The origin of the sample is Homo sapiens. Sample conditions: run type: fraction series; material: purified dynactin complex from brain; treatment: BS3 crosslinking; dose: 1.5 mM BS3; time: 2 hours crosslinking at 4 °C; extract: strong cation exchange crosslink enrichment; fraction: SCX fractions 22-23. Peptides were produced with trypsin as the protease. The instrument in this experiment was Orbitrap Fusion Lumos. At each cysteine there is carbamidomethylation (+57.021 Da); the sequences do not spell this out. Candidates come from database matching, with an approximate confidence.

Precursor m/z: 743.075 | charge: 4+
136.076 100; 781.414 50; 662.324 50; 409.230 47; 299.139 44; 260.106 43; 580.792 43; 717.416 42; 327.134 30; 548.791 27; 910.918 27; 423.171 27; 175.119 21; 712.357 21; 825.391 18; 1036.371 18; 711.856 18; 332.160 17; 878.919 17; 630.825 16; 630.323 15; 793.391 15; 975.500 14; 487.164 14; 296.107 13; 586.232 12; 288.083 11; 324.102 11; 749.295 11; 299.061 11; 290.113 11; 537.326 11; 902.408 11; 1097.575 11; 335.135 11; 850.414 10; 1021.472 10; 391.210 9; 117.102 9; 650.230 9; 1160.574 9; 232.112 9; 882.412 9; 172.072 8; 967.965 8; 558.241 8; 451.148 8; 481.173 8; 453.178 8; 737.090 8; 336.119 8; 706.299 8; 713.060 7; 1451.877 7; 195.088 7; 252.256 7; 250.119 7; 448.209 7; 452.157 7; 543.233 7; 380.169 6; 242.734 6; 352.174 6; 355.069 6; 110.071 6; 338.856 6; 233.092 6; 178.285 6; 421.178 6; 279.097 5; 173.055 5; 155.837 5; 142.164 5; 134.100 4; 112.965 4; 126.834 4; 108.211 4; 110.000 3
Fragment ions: 175.119 -> y1 +R | 409.230 -> y3 +PH | 537.326 -> y4 +K | 781.414 -> y6 +PM[+15.9949] | 391.210 -> y6^2+ | 975.500 -> y8 +GH | 1160.574 -> y10 +GQ | 580.792 -> y10^2+ | 662.324 -> y11^2+ +Y | 825.391 -> y13^2+ +YY | 882.412 -> y14^2+ +N | 910.918 -> y15^2+ +G | 260.106 -> b2 +VC | 423.171 -> b3 +Y | 586.232 -> b4 +Y | 749.295 -> b5 +Y | 1036.371 -> b8 +DGD | 717.416 -> y6-64 | 548.791 -> y10-64^2+ | 630.323 -> y11-64^2+ | 793.391 -> y13-64^2+ | 850.414 -> y14-64^2+ | 878.919 -> y15-64^2+ | 902.408 -> y15-17^2+ | 232.112 -> a2 | 558.241 -> a4 | 172.072 -> int. GN | 173.055 -> int. DG | 195.088 -> int. GH | 279.097 -> int. YD | 288.083 -> int. DGD | 296.107 -> int. CY-28 | 299.139 -> int. YY-28 | 324.102 -> int. CY | 327.134 -> int. YY | 335.135 -> int. GNY | 336.119 -> int. YDG | 380.169 -> int. GQGH | 451.148 -> int. YDGD | 487.164 -> int. CYY | 650.230 -> int. CYYY | 110.071 -> immonium H | 136.076 -> immonium Y | 630.825 -> y11-64^2+ M+1
Best hit: VCYYYDGDIGNYYYGQGHPM[+15.9949]KPHR (firm, 99%)
Modifications: oxidation on M20 | Molecular formula: C134H181N35O39S2 | Share of listed intensity explained: 77% | Bonds covered: 15 of 23 | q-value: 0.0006 | Protein: Histone deacetylase 2 (HDAC2, Q92769) | Protein positions: 12-35 | Organism: Homo sapiens